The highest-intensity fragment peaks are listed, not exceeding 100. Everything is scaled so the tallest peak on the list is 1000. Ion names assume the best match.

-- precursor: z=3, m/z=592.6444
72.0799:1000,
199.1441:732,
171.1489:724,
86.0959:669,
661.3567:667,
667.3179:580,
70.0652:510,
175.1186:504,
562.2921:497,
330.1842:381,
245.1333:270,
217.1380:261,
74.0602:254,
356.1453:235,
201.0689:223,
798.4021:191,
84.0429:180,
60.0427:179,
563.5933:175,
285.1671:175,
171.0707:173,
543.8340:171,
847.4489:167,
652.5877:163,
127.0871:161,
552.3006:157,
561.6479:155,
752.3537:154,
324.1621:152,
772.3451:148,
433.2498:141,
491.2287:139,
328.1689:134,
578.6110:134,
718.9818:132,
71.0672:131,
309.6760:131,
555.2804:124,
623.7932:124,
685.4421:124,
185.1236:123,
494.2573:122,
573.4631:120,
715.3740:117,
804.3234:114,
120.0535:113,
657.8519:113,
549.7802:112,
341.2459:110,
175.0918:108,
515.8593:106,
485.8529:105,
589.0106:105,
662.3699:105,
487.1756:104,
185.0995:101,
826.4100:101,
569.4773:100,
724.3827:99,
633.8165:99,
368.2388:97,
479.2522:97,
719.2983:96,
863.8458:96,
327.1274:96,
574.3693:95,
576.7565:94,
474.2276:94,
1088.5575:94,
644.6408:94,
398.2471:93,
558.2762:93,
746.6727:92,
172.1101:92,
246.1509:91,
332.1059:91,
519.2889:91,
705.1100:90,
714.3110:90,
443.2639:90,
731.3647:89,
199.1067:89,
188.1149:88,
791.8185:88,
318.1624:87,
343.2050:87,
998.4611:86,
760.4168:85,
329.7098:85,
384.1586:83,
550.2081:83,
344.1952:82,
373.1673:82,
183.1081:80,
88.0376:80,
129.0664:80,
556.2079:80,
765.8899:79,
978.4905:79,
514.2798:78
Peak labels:
175.1186,y1 +R
433.2498,y3 +SK[Carbamyl]
562.2921,y4 +E
661.3567,y5 +V
760.4168,y6 +V
847.4489,y7 +S
978.4905,y8 +M
667.3179,y11^2 +PEE
199.1441,b2 +VV
330.1842,b3 +M
443.2639,b4 +I
798.4021,b7 +PEE
998.4611,b9-H2O
171.1489,a2
344.1952,int. VMI
356.1453,int. PEE
60.0427,immonium S
70.0652,immonium P
72.0799,immonium V
84.0429,immonium E-H2O
86.0959,immonium L/I
Top candidate: VVMIPEEMSVVESK[Carbamyl]R [0.90]
Mods: carbamylation on K14; Theoretical neutral mass: 1774.8957 Da; Precursor error: +8.8 ppm; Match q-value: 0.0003; Protein match: Arsenic ABC transporter ATPase (arsA, I3R2E6); Protein positions: 297-311; Species: Haloferax mediterranei; Measured neutral mass: 1774.911 Da; Residues the ladder does not order: P5-E7, S13-K14

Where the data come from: Organism of origin: Haloferax mediterranei ATCC 33500. Sample details: strain: R-4 (ATCC 33500); material: membrane fraction (detergent micelles); genotype: wild type; treatment: anaerobic with 50 mM nitrate (denitrifying); time: 6 days anaerobic incubation; medium: 20% salt water with 0.5% yeast extract; extract: Triton X-100 solubilised membrane proteins; method: reversed-phase peptide LC, positive ESI QTOF, Auto MS/MS. Enzymatic digestion was performed using trypsin. Method used for fragmentation: CID.